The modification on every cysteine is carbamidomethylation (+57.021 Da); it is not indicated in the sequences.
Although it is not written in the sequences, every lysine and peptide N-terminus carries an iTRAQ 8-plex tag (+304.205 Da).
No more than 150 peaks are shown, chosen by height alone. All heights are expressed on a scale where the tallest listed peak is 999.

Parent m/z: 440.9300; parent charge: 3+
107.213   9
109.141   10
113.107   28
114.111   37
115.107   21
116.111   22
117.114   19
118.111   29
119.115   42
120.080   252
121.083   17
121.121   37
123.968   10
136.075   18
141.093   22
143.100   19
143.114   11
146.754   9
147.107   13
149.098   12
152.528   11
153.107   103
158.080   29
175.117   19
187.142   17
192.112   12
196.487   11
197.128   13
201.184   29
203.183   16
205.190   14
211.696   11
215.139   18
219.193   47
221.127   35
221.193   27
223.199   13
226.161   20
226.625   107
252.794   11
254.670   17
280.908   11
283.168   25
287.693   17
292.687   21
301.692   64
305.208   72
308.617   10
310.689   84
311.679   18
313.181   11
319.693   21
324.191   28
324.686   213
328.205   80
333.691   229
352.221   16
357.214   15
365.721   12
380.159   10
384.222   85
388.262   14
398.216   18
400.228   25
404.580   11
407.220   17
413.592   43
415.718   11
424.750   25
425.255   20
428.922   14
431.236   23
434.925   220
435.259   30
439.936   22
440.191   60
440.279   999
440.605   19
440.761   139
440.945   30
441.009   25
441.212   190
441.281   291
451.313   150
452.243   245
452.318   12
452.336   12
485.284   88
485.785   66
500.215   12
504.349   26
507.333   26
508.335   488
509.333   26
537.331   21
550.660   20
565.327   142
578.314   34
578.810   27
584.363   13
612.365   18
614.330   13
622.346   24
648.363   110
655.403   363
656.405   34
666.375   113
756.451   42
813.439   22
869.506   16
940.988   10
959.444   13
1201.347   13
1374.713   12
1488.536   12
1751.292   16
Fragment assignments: 175.117 y1 +R, 869.506 y8, 452.243 b1 +M[Oxidation], 565.327 b2 +L, 622.346 b3 +G, 537.331 a2, 305.208 tag ion, 113.107 reporter, 114.111 reporter, 115.107 reporter, 116.111 reporter, 117.114 reporter, 118.111 reporter, 119.115 reporter, 121.121 reporter
Rank 1: M[Oxidation]LGQPSLVR (favoured)
Neutral mass: 1319.768 Da

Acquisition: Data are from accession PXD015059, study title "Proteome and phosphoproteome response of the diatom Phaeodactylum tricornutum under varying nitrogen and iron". The specimen is from Phaeodactylum tricornutum. Proteins were subjected to digestion with trypsin. Source instrument: LTQ Orbitrap Velos.